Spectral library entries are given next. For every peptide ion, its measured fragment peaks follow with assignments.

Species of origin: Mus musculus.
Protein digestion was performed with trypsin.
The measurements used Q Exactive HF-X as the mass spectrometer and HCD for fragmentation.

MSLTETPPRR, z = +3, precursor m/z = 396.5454
104.05 564 immonium M
110.07 57
112.09 45 immonium R-NH3
120.08 128
129.10 100
136.08 133
146.06 154
166.11 53 y2++
173.13 188 internal SL-CO
175.12 307 y1
187.14 70 internal LT-CO
191.09 197 a2
193.10 78
201.12 99 internal SL
207.11 200
215.14 49 internal LT
219.08 131 b2
231.10 66 internal TE
263.17 101 y4++
288.20 51
313.69 206 y5++
346.86 52
347.20 46
359.24 63
377.18 124
378.22 65 y6++
410.24 47
428.74 447 y7++
464.19 142
485.28 481 y8++
506.78 46
508.30 108 y4-NH3
516.80 254
519.79 131 y9-H2O++
525.33 116 y4
528.79 999 y9++
533.78 61
538.27 216
557.28 182
626.37 113
Confidence: almost certain

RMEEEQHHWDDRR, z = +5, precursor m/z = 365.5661
102.06 524 immonium E
110.07 404 immonium H
112.09 101 immonium R-NH3
120.58 389
129.07 65
129.10 84
130.05 110
130.58 103
166.11 289 y2++
175.12 211 y1
200.15 686
217.10 120
217.12 108
217.50 206
217.53 95
223.63 999 y3++
241.08 115
260.15 268 a2
288.15 526 b2
290.15 68
303.94 234
341.16 76 y7+++
371.66 66
374.18 264 y5++
377.85 137
378.17 180
389.20 103 a3
415.19 67
417.19 220 b3
420.86 311
442.71 459 y6++
458.20 96
463.87 221
495.21 77
500.89 163
506.89 235
511.24 200 y7++
546.23 62 b4
575.27 67 y8++
1705.16 67
Confidence: almost certain